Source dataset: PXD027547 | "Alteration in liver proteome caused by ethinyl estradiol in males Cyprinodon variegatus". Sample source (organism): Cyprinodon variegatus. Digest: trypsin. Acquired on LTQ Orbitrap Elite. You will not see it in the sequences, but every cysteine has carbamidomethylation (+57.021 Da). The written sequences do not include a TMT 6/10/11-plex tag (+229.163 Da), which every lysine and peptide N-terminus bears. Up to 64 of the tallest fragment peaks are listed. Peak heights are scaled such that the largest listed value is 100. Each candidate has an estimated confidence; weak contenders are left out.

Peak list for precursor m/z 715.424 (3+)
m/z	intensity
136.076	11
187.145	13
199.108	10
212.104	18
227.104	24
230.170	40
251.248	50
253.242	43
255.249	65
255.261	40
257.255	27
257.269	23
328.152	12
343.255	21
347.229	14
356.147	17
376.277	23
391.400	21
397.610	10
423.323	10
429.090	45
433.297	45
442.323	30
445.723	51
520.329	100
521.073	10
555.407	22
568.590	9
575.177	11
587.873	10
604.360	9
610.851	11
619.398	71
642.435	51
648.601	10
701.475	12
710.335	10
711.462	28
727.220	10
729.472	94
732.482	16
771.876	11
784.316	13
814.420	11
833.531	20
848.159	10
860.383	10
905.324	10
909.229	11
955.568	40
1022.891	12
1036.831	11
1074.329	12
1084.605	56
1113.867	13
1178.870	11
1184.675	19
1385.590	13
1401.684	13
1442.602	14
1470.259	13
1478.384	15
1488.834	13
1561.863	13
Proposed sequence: IVLSSPEEVQTLVSGK, 0.99
Modifications: only the fixed ones | Elemental formula: C90[13C]8H168N20[15N]2O30 | Share of listed intensity explained: 48% | Residues whose order the peaks leave open: P6-E7, V9-Q10
Fragment assignments: {"199.108": "int PE-CO", "227.104": "int PE", "230.170": "cleaved tag", "343.255": "b1", "356.147": "int PEE", "376.277": "y1", "433.297": "y2", "442.323": "b2", "520.329": "y3", "555.407": "b3", "619.398": "y4", "642.435": "b4", "701.475": "a5", "711.462": "b5-H2O", "729.472": "b5", "732.482": "y5", "833.531": "y6", "955.568": "b7", "1084.605": "b8"}